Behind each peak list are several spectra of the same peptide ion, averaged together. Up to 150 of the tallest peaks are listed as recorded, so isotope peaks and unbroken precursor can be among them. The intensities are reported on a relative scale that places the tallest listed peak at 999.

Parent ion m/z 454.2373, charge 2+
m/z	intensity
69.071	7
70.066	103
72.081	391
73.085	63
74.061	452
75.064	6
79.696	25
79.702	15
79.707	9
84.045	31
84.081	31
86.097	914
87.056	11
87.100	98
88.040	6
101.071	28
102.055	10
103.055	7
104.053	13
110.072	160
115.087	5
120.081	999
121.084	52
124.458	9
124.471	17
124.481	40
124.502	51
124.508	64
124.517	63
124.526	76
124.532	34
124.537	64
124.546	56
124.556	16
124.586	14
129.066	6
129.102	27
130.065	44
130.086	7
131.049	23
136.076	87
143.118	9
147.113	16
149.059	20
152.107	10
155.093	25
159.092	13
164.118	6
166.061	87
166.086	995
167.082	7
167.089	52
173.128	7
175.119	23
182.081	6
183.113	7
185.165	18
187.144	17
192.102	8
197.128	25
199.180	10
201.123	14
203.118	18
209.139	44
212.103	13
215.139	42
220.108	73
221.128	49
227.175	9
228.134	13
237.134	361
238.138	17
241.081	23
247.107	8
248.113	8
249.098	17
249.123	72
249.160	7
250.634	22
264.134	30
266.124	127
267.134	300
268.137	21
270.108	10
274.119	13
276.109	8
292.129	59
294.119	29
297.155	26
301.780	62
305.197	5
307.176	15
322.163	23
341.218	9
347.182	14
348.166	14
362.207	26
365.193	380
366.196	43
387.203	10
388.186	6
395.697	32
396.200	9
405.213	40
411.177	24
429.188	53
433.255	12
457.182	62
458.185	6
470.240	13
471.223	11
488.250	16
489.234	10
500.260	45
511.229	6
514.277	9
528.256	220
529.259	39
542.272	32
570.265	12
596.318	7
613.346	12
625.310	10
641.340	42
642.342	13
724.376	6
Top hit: VHQYLTF (0.98)
Modifications: none
Theoretical neutral mass: 906.4600 Da
Explained intensity: 78%
Backbone bonds with an ion: 5 of 6
Source protein: Methionine aminotransferase (ybdL, P77806)
Location: 261-267
Assignments: y1 = 166.086, y2 = 267.134, b2 = 237.134, b3 = 365.193, b4 = 528.256, b5 = 641.340, y2-H2O = 249.123, y3-H2O = 362.207, y6-H2O++ = 395.697, b3-H2O = 347.182, b3-NH3 = 348.166, b4-NH3 = 511.229, b6-H2O = 724.376, a2 = 209.139, a4 = 500.260, a5 = 613.346, internal-LT-CO = 187.144, internal-LT-H2O = 197.128, internal-LT = 215.139, internal-QY-CO = 264.134, internal-HQ = 266.124, internal-QY = 292.129, internal-QYL = 405.213, internal-HQY = 429.188, internal-HQYL = 542.272, imm. V = 72.081, imm. T = 74.061, imm. Q-NH3 = 84.045, imm. L/I = 86.097, imm. Q = 101.071, imm. H = 110.072, imm. F = 120.081, imm. Y = 136.076, imm. V isotope = 73.085, imm. T isotope = 75.064, imm. L/I isotope = 87.100, imm. F isotope = 121.084, y1 isotope = 167.089, b2 isotope = 238.138, y2 isotope = 268.137, b3 isotope = 366.196, y6-H2O++ isotope = 396.200, b4 isotope = 529.259, b5 isotope = 642.342

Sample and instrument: Origin (species): Escherichia coli. These are HCD spectra.